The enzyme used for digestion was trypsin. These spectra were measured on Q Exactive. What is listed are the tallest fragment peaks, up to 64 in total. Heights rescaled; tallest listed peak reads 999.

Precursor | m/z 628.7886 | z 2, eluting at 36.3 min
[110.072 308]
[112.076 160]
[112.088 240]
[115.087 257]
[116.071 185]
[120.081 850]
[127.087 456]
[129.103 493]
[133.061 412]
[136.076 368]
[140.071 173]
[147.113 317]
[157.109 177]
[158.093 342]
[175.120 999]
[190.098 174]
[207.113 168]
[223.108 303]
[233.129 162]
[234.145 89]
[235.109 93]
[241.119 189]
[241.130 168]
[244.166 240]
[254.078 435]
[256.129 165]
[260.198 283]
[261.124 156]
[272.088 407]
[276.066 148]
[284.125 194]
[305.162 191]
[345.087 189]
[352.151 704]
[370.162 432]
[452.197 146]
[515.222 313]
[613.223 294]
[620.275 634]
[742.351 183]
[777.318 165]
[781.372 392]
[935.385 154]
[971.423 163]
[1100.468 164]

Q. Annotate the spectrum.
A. y1 at 175.120; y6 at 742.351; y8 at 971.423; y9 at 1100.468; b4 at 515.222; b6 at 777.318; b8 at 935.385; y1-18 at 157.109; y1-17 at 158.093; y2-17 at 305.162; b5-17 at 613.223; parent-17^2 at 620.275; R-17 immonium at 112.088; F immonium at 120.081

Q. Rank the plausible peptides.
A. RENDDFASFR
Conf.: 0.99

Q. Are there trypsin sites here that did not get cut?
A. Missed cleavage count: 1; located after R1.